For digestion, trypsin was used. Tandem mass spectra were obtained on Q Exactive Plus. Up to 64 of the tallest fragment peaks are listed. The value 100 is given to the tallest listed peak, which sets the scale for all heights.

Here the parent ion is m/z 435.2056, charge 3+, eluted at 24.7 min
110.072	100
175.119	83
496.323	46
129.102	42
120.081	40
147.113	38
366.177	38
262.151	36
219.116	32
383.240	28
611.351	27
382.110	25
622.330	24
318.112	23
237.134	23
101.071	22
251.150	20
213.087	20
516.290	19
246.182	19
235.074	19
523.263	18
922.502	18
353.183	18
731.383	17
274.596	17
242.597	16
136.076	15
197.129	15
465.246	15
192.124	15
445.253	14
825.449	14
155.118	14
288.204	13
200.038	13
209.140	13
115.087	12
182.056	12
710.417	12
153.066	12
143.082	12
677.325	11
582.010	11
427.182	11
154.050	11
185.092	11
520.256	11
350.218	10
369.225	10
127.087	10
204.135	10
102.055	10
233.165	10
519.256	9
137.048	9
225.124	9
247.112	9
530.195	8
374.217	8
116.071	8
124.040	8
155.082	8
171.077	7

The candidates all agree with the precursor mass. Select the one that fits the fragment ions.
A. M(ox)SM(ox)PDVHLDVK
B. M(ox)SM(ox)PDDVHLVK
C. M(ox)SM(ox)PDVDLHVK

M(ox)SM(ox)PDVDLHVK (C). b and y ions matched to peaks: 8 for A, 8 for B and 11 for C.

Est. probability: 99%
Labelled peaks: H immonium (110.072), y1-H2O+ (129.102), y1+ (147.113), b2-CH4SO+ (171.077), y3++ (192.124), b2+ (235.074), y2+ (246.182), b3-CH4SO+ (318.112), internal-LHV (350.218), internal-DLH (366.177), b3+ (382.110), y3+ (383.240), internal-PDVD (427.182), internal-VDLH (465.246), y4+ (496.323), b5-CH4SO+ (530.195), y5+ (611.351), internal-PDVDLH (677.325), y6+ (710.417), y7+ (825.449), y8+ (922.502)